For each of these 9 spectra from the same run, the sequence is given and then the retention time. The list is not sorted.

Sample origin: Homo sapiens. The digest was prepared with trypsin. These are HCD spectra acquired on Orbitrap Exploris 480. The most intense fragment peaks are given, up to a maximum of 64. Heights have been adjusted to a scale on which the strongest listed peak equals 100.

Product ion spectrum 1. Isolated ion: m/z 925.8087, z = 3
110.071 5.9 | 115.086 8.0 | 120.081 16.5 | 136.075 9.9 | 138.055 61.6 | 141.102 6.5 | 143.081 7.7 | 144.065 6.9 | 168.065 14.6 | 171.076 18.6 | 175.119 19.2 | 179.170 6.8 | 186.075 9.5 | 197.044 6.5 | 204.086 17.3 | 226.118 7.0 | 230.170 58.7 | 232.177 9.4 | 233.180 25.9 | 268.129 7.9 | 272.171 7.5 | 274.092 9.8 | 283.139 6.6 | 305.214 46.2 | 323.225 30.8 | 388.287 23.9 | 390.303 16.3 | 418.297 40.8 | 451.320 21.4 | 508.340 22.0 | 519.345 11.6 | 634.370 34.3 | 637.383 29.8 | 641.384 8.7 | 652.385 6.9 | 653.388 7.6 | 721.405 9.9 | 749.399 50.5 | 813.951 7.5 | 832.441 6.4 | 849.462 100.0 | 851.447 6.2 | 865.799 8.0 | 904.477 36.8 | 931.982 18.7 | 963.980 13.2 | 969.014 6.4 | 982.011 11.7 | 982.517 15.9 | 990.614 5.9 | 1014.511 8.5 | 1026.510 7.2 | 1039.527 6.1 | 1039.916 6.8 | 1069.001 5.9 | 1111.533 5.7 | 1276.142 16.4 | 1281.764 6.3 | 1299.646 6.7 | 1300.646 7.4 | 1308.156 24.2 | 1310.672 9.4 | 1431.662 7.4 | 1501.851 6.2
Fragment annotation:
m/z 451.320: y1
m/z 508.340: y2
m/z 637.383: y3
m/z 849.462: y5
m/z 1281.764: y6
m/z 641.384: y6^2+
m/z 1501.851: y8
m/z 418.297: b1
m/z 519.345: b2
m/z 634.370: b3
m/z 749.399: b4
m/z 963.980: b11^2+
m/z 832.441: y5-NH3
m/z 931.982: y11-NH3^2+
m/z 390.303: a1
m/z 721.405: a4
m/z 904.477: precursor-CH4SO^3+
m/z 653.388: internal-GYK[TMTpro]
m/z 120.081: imm F
m/z 136.075: imm Y
m/z 305.214: cleaved tag
Likeliest peptide: [TMTpro]-ITDN[Deamidated]M[Oxidation]FC[Carbamidomethyl]AGYK[TMTpro]PDEGK[TMTpro] [0.99]
Recorded at 70.5 min

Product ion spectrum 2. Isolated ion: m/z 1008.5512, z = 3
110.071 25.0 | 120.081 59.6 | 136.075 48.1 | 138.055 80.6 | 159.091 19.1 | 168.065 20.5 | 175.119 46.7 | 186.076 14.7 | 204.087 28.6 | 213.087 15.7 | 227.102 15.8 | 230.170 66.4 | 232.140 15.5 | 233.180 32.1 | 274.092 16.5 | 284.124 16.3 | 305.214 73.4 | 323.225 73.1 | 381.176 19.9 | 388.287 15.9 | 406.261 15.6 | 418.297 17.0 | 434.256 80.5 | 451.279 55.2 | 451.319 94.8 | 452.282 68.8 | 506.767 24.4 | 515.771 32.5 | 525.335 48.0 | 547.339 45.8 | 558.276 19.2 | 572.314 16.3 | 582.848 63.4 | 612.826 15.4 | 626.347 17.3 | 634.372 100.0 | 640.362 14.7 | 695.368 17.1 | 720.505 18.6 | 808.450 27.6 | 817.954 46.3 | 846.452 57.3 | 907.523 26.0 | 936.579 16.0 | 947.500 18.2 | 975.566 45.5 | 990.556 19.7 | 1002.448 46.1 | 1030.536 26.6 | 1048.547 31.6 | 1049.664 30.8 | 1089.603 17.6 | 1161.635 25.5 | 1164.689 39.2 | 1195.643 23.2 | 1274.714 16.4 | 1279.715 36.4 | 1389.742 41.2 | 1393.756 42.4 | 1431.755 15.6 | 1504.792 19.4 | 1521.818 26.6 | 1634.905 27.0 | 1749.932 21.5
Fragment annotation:
m/z 451.319: y1
m/z 720.505: y3
m/z 936.579: y5
m/z 1049.664: y6
m/z 525.335: y6^2+
m/z 1164.689: y7
m/z 582.848: y7^2+
m/z 1279.715: y8
m/z 640.362: y8^2+
m/z 1393.756: y9
m/z 1521.818: y10
m/z 1634.905: y11
m/z 817.954: y11^2+
m/z 1749.932: y12
m/z 1089.603: y16^2+
m/z 1195.643: y18^2+
m/z 434.256: b1
m/z 547.339: b2
m/z 634.372: b3
m/z 846.452: b5
m/z 947.500: b6
m/z 1048.547: b7
m/z 1161.635: b8
m/z 1274.714: b9
m/z 1389.742: b10
m/z 1504.792: y10-NH3
m/z 1030.536: b7-H2O
m/z 406.261: a1
m/z 213.087: internal-PD
m/z 305.214: cleaved tag
Likeliest peptide: [TMTpro]-EISPDTTLLDLQNN[Deamidated]DISELRK[TMTpro] [0.99]
Recorded at 94.1 min

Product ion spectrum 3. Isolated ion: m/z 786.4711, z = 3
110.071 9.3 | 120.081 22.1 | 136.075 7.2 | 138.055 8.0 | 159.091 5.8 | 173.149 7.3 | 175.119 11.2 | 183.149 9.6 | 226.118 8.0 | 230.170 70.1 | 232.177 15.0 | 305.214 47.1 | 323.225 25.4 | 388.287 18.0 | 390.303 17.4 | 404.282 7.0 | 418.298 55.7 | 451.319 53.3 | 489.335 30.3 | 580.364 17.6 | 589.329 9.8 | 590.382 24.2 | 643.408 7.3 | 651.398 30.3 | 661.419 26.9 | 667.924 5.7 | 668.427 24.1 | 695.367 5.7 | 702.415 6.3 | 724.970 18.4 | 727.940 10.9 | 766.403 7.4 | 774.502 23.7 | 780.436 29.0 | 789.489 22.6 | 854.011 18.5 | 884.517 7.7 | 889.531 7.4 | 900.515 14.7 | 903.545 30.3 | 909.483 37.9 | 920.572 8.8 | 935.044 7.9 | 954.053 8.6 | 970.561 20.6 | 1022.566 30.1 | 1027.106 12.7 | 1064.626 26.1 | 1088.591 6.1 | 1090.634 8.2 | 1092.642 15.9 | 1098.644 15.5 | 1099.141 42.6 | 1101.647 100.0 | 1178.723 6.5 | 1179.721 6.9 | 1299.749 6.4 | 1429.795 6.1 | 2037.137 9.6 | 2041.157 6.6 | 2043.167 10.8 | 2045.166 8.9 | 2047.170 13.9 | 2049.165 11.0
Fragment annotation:
m/z 451.319: y1
m/z 580.364: y2
m/z 651.398: y3
m/z 780.436: y4
m/z 909.483: y5
m/z 1022.566: y6
m/z 727.940: y7^2+
m/z 884.517: y10^2+
m/z 935.044: y11^2+
m/z 970.561: y12^2+
m/z 418.298: b1
m/z 489.335: b2
m/z 590.382: b3
m/z 661.419: b4
m/z 774.502: b5
m/z 903.545: b6
m/z 668.427: b7^2+
m/z 724.970: b8^2+
m/z 789.489: b9^2+
m/z 854.011: b10^2+
m/z 889.531: b11^2+
m/z 954.053: b12^2+
m/z 643.408: b4-H2O
m/z 390.303: a1
m/z 305.214: cleaved tag
Likeliest peptide: [TMTpro]-LATALQ[Deamidated]K[TMTpro]LEEAEK[TMTpro] [0.99]
Recorded at 95.8 min

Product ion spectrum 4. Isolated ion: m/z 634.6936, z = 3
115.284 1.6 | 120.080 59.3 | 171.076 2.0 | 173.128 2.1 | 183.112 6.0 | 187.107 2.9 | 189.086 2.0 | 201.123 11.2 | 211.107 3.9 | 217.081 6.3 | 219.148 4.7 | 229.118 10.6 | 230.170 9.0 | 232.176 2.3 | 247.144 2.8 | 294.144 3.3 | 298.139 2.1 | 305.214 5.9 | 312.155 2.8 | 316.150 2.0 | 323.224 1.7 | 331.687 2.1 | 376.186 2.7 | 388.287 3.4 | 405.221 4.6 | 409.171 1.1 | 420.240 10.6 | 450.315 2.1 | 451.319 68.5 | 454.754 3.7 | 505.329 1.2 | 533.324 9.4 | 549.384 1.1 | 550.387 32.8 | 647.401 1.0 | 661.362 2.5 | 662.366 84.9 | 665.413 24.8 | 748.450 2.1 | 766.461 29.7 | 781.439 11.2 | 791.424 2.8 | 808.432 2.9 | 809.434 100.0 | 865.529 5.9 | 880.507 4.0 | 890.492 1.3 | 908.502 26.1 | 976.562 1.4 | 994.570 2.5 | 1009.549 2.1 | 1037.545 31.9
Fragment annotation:
m/z 451.319: y1
m/z 550.387: y2
m/z 665.413: y3
m/z 766.461: y4
m/z 865.529: y5
m/z 994.570: y6
m/z 420.240: b1
m/z 533.324: b2
m/z 662.366: b3
m/z 809.434: b4
m/z 908.502: b5
m/z 1037.545: b6
m/z 647.401: y3-H2O
m/z 748.450: y4-H2O
m/z 976.562: y6-H2O
m/z 791.424: b4-H2O
m/z 890.492: b5-H2O
m/z 505.329: a2
m/z 781.439: a4
m/z 880.507: a5
m/z 1009.549: a6
m/z 173.128: internal-VT-CO
m/z 183.112: internal-VT-H2O
m/z 189.086: internal-TD-CO
m/z 201.123: internal-VT
m/z 211.107: internal-VE-H2O
m/z 217.081: internal-TD
m/z 219.148: internal-FV-CO
m/z 229.118: internal-VE
m/z 247.144: internal-FV
m/z 298.139: internal-VTD-H2O
m/z 316.150: internal-VTD
m/z 376.186: internal-Q[Deamidated]FV
m/z 120.080: imm F
m/z 305.214: cleaved tag
Likeliest peptide: [TMTpro]-DLQ[Deamidated]FVEVTDVK[TMTpro] [0.99]
Recorded at 92.2 min

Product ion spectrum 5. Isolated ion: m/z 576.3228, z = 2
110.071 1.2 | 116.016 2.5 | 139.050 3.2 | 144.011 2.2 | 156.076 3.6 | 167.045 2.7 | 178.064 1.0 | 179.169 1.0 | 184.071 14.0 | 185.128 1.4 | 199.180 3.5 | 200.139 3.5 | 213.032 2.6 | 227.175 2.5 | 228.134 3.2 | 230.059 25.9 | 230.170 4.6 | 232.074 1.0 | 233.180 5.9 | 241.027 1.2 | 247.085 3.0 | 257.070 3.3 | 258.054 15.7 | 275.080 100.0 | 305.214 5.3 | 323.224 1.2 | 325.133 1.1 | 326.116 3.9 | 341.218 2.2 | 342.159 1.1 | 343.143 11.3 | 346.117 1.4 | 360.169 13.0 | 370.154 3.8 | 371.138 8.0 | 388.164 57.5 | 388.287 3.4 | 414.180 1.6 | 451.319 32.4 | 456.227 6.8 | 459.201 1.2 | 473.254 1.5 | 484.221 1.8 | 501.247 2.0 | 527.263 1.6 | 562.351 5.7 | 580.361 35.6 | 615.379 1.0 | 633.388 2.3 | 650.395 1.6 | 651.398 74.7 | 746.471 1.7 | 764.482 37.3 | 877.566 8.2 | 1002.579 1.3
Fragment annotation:
m/z 451.319: y1
m/z 580.361: y2
m/z 651.398: y3
m/z 764.482: y4
m/z 877.566: y5
m/z 275.080: b2
m/z 388.164: b3
m/z 501.247: b4
m/z 562.351: y2-H2O
m/z 633.388: y3-H2O
m/z 746.471: y4-H2O
m/z 257.070: b2-H2O
m/z 258.054: b2-NH3
m/z 370.154: b3-H2O
m/z 371.138: b3-NH3
m/z 484.221: b4-NH3
m/z 247.085: a2
m/z 360.169: a3
m/z 473.254: a4
m/z 185.128: internal-LA
m/z 199.180: internal-LL-CO
m/z 200.139: internal-NL-CO
m/z 227.175: internal-LL
m/z 228.134: internal-NL
m/z 341.218: internal-NLL
m/z 305.214: cleaved tag
Likeliest peptide: C[Carbamidomethyl]NLLAEK[TMTpro] [0.99]
Recorded at 51.3 min

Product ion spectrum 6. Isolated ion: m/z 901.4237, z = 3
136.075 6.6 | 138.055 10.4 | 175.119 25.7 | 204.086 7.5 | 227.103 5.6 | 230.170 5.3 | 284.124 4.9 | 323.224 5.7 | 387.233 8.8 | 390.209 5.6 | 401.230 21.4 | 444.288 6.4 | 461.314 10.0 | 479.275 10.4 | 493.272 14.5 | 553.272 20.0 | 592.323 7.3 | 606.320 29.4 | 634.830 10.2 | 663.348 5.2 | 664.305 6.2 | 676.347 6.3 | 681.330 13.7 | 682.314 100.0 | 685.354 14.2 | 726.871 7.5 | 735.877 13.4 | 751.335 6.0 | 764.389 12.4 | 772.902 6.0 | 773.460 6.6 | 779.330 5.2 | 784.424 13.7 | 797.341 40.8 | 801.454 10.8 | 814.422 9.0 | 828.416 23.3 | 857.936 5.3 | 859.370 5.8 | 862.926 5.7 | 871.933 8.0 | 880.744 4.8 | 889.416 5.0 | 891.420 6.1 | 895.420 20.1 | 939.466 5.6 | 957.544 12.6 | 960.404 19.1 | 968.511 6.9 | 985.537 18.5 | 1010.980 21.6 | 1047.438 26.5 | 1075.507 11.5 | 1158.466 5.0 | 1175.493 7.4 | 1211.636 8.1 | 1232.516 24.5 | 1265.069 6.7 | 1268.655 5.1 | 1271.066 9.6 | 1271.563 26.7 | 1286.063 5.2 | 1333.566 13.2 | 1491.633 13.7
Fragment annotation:
m/z 175.119: y1
m/z 390.209: y3
m/z 553.272: y4
m/z 682.314: y5
m/z 797.341: y6
m/z 960.404: y7
m/z 1047.438: y8
m/z 1175.493: y9
m/z 1232.516: y10
m/z 1333.566: y11
m/z 1491.633: y13
m/z 859.370: y15^2+
m/z 461.314: b1
m/z 801.454: b5
m/z 401.230: b5^2+
m/z 985.537: b7
m/z 493.272: b7^2+
m/z 1211.636: b9
m/z 606.320: b9^2+
m/z 1268.655: b10
m/z 634.830: b10^2+
m/z 685.354: b11^2+
m/z 735.877: b12^2+
m/z 764.389: b13^2+
m/z 828.416: b14^2+
m/z 871.933: b15^2+
m/z 1010.980: b17^2+
m/z 1075.507: b18^2+
m/z 664.305: y5-H2O
m/z 779.330: y6-H2O
m/z 1158.466: y9-NH3
m/z 784.424: b5-NH3
m/z 968.511: b7-NH3
m/z 676.347: b11-H2O^2+
m/z 726.871: b12-H2O^2+
m/z 862.926: b15-H2O^2+
m/z 773.460: a5
m/z 957.544: a7
m/z 895.420: precursor-H2O^3+
m/z 227.103: internal-EP
m/z 284.124: internal-GEP
m/z 136.075: imm Y
Likeliest peptide: [TMTpro]-RPGGEPSPEGTTGQSYN[Deamidated]Q[Deamidated]YSQR [0.99]
Recorded at 36.2 min

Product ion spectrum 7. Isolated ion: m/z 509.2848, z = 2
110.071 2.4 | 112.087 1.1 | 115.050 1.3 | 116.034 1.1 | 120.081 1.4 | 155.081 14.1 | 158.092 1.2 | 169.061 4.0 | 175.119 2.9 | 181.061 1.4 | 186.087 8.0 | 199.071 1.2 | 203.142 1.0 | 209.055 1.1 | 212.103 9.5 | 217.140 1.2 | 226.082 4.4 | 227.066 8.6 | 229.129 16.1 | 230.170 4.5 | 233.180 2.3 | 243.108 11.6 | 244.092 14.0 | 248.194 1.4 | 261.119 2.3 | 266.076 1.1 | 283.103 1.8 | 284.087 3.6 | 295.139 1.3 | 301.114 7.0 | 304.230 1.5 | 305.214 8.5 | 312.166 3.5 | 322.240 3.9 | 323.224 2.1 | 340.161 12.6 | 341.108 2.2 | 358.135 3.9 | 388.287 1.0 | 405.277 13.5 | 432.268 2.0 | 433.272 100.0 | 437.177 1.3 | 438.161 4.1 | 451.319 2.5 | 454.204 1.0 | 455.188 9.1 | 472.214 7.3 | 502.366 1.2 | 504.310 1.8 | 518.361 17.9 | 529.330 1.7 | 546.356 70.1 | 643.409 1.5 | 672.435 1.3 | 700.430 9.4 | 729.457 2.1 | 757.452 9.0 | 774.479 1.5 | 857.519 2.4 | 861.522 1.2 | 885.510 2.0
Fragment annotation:
m/z 261.119: y2
m/z 472.214: y5
m/z 433.272: b1
m/z 546.356: b2
m/z 643.409: b3
m/z 700.430: b4
m/z 757.452: b5
m/z 885.510: b6
m/z 115.050: y1-H2O
m/z 116.034: y1-NH3
m/z 243.108: y2-H2O
m/z 244.092: y2-NH3
m/z 301.114: y3-NH3
m/z 358.135: y4-NH3
m/z 455.188: y5-NH3
m/z 529.330: b2-NH3
m/z 405.277: a1
m/z 518.361: a2
m/z 672.435: a4
m/z 729.457: a5
m/z 857.519: a6
m/z 155.081: internal-PG
m/z 158.092: internal-GQ-CO
m/z 186.087: internal-GQ
m/z 212.103: internal-PGG
m/z 340.161: internal-PGGQ
m/z 305.214: cleaved tag
Likeliest peptide: [TMTpro]-QLPGGQN [0.99]
Recorded at 43.7 min

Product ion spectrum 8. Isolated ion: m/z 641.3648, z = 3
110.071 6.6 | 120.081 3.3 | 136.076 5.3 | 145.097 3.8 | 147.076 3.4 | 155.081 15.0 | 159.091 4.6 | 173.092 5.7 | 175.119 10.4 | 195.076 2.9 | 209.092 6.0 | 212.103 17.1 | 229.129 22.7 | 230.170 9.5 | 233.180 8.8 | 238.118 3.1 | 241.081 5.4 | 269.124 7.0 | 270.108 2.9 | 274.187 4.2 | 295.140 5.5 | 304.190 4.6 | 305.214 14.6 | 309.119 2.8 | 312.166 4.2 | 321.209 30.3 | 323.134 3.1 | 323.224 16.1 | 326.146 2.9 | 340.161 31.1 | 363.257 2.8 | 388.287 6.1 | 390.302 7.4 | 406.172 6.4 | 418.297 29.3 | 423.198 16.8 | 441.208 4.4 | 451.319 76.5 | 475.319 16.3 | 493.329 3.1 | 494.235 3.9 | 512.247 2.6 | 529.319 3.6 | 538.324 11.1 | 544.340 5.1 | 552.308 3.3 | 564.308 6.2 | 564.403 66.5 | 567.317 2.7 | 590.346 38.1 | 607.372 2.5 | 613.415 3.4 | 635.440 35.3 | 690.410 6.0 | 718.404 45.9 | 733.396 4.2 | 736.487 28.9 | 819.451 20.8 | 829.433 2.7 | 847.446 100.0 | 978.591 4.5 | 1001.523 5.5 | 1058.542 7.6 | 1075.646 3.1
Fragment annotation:
m/z 451.319: y1
m/z 564.403: y2
m/z 635.440: y3
m/z 736.487: y4
m/z 978.591: y7
m/z 1075.646: y8
m/z 538.324: y8^2+
m/z 418.297: b1
m/z 475.319: b2
m/z 590.346: b3
m/z 718.404: b4
m/z 847.446: b5
m/z 1001.523: b7
m/z 1058.542: b8
m/z 529.319: y8-H2O^2+
m/z 829.433: b5-H2O
m/z 390.302: a1
m/z 690.410: a4
m/z 819.451: a5
m/z 145.097: internal-TA-CO
m/z 155.081: internal-PG
m/z 173.092: internal-TA
m/z 212.103: internal-PGG
m/z 340.161: internal-PGGQ
m/z 441.208: internal-PGGQT
m/z 512.247: internal-PGGQTA
m/z 305.214: cleaved tag
Likeliest peptide: [TMTpro]-LGN[Deamidated]QEPGGQTALK[TMTpro] [0.99]
Recorded at 65.6 min

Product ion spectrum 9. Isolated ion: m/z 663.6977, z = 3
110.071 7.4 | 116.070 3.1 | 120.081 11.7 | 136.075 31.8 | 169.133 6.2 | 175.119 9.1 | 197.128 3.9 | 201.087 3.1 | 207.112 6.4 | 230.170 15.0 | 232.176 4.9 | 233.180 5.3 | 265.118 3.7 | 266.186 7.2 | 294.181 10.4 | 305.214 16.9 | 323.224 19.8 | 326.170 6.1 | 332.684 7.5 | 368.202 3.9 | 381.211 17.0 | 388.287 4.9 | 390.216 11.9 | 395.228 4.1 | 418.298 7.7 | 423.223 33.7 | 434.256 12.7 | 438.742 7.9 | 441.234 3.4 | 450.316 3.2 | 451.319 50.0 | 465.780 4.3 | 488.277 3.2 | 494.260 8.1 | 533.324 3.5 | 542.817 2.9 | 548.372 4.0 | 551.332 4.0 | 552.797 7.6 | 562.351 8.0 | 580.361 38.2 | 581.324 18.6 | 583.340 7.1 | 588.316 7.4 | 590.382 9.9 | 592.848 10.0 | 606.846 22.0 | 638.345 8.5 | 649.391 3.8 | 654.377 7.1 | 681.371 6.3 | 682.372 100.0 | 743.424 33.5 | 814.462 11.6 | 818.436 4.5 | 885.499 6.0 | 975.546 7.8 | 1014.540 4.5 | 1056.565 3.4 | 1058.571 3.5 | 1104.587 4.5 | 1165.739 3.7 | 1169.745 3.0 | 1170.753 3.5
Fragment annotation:
m/z 451.319: y1
m/z 580.361: y2
m/z 743.424: y3
m/z 814.462: y4
m/z 885.499: y5
m/z 1014.540: y6
m/z 434.256: b1
m/z 581.324: b2
m/z 682.372: b3
m/z 975.546: b6
m/z 1104.587: b7
m/z 562.351: y2-H2O
m/z 654.377: a3
m/z 169.133: internal-PV-CO
m/z 197.128: internal-PV
m/z 201.087: internal-Q[Deamidated]A
m/z 294.181: internal-PPV
m/z 326.170: internal-PVQ[Deamidated]
m/z 395.228: internal-TPPV
m/z 423.223: internal-PPVQ[Deamidated]
m/z 494.260: internal-PPVQ[Deamidated]A
m/z 120.081: imm F
m/z 136.075: imm Y
m/z 305.214: cleaved tag
Likeliest peptide: [TMTpro]-EFTPPVQ[Deamidated]AAYQ[Deamidated]K[TMTpro] [0.99]
Recorded at 80.4 min